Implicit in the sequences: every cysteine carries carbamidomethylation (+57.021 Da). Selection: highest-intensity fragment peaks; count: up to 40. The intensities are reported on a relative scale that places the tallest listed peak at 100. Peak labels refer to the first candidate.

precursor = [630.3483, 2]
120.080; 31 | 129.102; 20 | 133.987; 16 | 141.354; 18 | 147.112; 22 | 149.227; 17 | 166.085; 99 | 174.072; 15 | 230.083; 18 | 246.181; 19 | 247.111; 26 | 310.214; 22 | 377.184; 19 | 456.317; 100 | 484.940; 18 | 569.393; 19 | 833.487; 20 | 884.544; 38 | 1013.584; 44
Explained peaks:
147.11 y1 +K
246.18 y2 +V
456.32 y4 +PL
884.54 y8
1013.58 y9 +E
247.11 b2 +VM[Oxidation]
129.10 y1-H2O
310.21 int(PLV)
Possible identities:
1. VM[Oxidation]ESDLIPLVK - 0.99
Modified residues: oxidation on M2; Molecular formula: C56H98N12O18S; Monoisotopic mass: 1258.6843 Da; Matched intensity: 50%; Cleavages seen: 5 of 10; From protein: CABIT domain-containing protein (C35E7.6, O61770)

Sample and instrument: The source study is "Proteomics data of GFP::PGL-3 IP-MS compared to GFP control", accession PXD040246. The sample originates from Caenorhabditis elegans. Sample details: material: embryos; treatment: heat stress (26 °C); extract: GFP-Trap immunoprecipitation. The enzyme used for digestion was trypsin. Setup: Orbitrap Exploris 480, HCD.